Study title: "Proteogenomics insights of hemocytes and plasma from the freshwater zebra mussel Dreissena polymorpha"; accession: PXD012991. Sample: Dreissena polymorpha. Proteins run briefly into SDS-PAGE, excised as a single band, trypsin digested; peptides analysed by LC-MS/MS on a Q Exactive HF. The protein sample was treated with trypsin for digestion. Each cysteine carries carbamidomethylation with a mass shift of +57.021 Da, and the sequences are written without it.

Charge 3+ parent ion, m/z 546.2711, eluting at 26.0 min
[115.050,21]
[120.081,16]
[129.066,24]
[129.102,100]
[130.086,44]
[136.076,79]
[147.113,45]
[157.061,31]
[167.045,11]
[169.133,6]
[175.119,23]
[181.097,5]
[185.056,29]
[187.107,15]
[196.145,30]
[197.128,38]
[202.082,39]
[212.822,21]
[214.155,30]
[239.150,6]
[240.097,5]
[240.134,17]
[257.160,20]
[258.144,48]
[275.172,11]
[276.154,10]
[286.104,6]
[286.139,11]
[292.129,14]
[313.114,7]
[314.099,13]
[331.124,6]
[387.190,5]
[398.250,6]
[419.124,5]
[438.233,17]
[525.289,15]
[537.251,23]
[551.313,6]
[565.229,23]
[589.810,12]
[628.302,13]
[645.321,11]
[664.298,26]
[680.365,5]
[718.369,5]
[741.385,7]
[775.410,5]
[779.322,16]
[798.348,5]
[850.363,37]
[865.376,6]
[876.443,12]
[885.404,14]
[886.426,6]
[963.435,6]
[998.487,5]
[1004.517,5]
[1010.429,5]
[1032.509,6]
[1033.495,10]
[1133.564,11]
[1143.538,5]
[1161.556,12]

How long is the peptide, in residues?
Peptide length = 13 residues.

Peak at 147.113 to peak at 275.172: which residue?
The spacing of 128.059 matches glutamine (Q), whose residue mass is 128.059.

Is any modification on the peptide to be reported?
No modification to report.

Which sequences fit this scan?
SNEQENRVEIYQK
Probability: 0.99

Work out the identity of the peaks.
y1 (147.113); y2 (275.172); y3 (438.233); y4 (551.313); y5 (680.365); y8^2 (525.289); y9^2 (589.810); y11^2 (718.369); b2 (202.082); b3 (331.124); y1-H2O (129.102); y1-NH3 (130.086); y2-H2O (257.160); y2-NH3 (258.144); y10-NH3^2 (645.321); b2-NH3 (185.056); b3-H2O (313.114); b3-NH3 (314.099); Y immonium (136.076)